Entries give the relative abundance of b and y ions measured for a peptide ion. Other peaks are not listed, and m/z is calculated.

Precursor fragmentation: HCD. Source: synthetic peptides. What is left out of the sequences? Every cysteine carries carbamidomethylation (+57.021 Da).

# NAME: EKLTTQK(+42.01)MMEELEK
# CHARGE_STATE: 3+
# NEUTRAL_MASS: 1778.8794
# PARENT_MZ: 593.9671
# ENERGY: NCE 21
         m/z         Int.          ion
     147.113           90          y1+
     258.145           50          b2+
     276.155           70          y2+
     371.229           40          b3+
     389.239           50          y3+
     389.686          150         y6++
     436.248          360         b7++
     455.206          160         y7++
     472.277           60          b4+
     501.768          160         b8++
     518.282          110          y4+
     540.259          390         y8++
     567.288           60         b9++
     573.324           40          b5+
     604.289          140         y9++
     631.810           30        b10++
     647.325          420          y5+
     654.812          200        y10++
     696.331           20        b11++
     701.383           90          b6+
     705.336           70        y11++
     752.873           50        b12++
     761.878          210        y12++
     778.365         1000          y6+
     817.394           30        b13++
     825.926           10        y13++
     871.488          160          b7+
     909.406          740          y7+
    1002.529           80          b8+
    1079.511          270          y8+

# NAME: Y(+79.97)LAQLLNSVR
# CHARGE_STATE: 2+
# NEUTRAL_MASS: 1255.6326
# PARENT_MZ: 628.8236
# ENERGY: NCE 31
         m/z         Int.          ion
     175.119          140          y1+
     274.187           60          y2+
     357.121          710          b2+
     361.219          170          y3+
     415.248           10         y7++
     428.158          260          b3+
     450.767           10         y8++
     475.262          490          y4+
     556.217          150          b4+
     588.346          860          y5+
     669.301          110          b5+
     701.430         1000          y6+
     782.385           20          b6+
     829.489          730          y7+
     900.526         1000          y8+
    1013.610           30          y9+

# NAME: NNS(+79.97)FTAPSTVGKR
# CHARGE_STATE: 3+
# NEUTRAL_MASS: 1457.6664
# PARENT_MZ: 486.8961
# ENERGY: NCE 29
         m/z         Int.          ion
     175.119          160          y1+
     229.093          130          b2+
     230.156           60         y4++
     280.679           50         y5++
     303.214           20          y2+
     324.195           20         y6++
     360.235          410          y3+
     372.722         1000         y7++
     396.091           50          b3+
     408.240          330         y8++
     458.764          280         y9++
     459.304          200          y4+
     532.298          100        y10++
     560.352          310          y5+
     615.798           70        y11++
     644.208           20          b5+
     647.383          370          y6+
     715.245           40          b6+
     744.436          930          y7+
     815.473          170          y8+
     916.521           80          y9+

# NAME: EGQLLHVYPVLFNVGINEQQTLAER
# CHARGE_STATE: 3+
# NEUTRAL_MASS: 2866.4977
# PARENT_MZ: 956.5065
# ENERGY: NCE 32
         m/z         Int.          ion
     175.119          220          y1+
     304.162          190          y2+
     315.130           70          b3+
     375.199          520          y3+
     428.214           40          b4+
     470.748           40         b8++
     488.283          190          y4+
     519.274          210         b9++
     541.298           40          b5+
     544.770           20         y9++
     568.809          170        b10++
     589.330          270          y5+
     625.351          260        b11++
     678.357          220          b6+
     679.357           90        y12++
     698.885          110        b12++
     717.389          240          y6+
     755.906           60        b13++
     777.425          430          b7+
     805.440          130        b14++
     833.951           30        b15++
     845.448          340          y7+
     866.455           10        y15++
     890.493           10        b16++
     940.489          620          b8+
     947.515           20        b17++
     974.490          280          y8+
    1037.542           40          b9+
    1088.533          840          y9+
    1136.610          470         b10+
    1201.617          190         y10+
    1249.694          400         b11+
    1258.639         1000         y11+
    1357.707          140         y12+
    1369.735           20        y24++
    1396.762          110         b12+
    1471.750          100         y13+
    1510.805           90         b13+
    1609.874           50         b14+
    1618.818           30         y14+
    1666.895           30         b15+

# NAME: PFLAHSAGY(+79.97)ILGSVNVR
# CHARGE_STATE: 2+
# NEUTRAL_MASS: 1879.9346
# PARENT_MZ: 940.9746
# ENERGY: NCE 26
         m/z         Int.          ion
     175.119          220          y1+
     245.128          190          b2+
     274.187          110          y2+
     358.213          440          b3+
     388.230          410          y3+
     429.250          400          b4+
     566.309          820          b5+
     631.352          760          y6+
     653.341          500          b6+
     724.378          200          b7+
     726.853         1000        y13++
     744.436          390          y7+
     762.372          520        y14++
     781.399          140          b8+
     818.914          680        y15++
    1024.429          160          b9+
    1157.571          590         y10+
    1228.609          620         y11+
    1250.597          240         b11+
    1315.641          980         y12+
    1452.699          440         y13+

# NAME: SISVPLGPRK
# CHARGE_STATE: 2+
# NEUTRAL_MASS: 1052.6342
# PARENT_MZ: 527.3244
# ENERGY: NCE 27
         m/z         Int.          ion
     201.123          221          b2+
     288.155          177          b3+
     334.216          177         y6++
     383.750           59         y7++
     387.224           29          b4+
     427.266          132         y8++
     457.288           44          y4+
     483.808           15         y9++
     570.372           29          y5+
     667.425         1000          y6+
     766.493           59          y7+
     853.525          382          y8+

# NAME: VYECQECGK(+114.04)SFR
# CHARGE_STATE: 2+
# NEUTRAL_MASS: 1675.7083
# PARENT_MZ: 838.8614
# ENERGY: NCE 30
         m/z         Int.          ion
     175.119          230          y1+
     263.139          690          b2+
     322.187          220          y2+
     392.182          210          b3+
     409.219          660          y3+
     552.212           90          b4+
     634.755           90         b9++
     643.274          370         y9++
     651.357          140          y4+
     707.796          340        y10++
     708.379          600          y5+
     789.327          250        y11++
     868.409          960          y6+
     997.452         1000          y7+
    1125.511          650          y8+
    1268.503           80          b9+
    1285.541          640          y9+
    1414.584          380         y10+